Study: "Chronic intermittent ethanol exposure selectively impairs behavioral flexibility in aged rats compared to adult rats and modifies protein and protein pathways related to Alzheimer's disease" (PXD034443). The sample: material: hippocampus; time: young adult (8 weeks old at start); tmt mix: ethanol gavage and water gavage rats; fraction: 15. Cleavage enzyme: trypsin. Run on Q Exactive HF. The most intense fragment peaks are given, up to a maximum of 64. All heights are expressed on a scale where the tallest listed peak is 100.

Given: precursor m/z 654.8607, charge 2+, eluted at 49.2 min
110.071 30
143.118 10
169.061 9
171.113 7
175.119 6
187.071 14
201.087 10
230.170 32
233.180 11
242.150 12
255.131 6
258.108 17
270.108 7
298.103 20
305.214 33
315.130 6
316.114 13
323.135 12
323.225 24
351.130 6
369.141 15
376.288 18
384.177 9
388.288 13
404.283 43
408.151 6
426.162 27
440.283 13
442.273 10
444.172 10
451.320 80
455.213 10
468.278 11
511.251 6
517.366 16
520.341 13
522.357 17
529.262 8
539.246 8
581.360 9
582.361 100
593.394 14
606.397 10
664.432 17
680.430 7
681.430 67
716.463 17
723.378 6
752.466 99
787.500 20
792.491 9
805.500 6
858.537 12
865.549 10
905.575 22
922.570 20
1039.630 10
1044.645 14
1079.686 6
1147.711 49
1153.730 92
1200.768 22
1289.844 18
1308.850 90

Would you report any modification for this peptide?
Yes, record a TMTpro tag on K10.

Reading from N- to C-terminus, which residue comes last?
K, lysine.

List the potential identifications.
EGEAGIAVMK[TMTpro] - 0.99

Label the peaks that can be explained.
y2	582.36
y4	752.47
y1	451.32
y3	681.43
cleaved tag	305.21
b5-H2O	426.16
b3-H2O	298.10
y6	922.57
internal GEA	258.11
b4-H2O	369.14
b2	187.07
b3	316.11
internal AGI	242.15
b5	444.17
y5	865.55
b2-H2O	169.06
b6-H2O	539.25
internal GEAG	315.13

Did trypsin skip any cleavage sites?
No missed cleavages.

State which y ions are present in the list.
y1, y2, y3, y4, y5 and y6.

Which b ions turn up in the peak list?
b2, b3 and b5.

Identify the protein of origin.
Enoyl-CoA delta isomerase 1, mitochondrial (Eci1, P23965), residues 39 to 48; the same sequence is also encoded elsewhere (other genes: 1).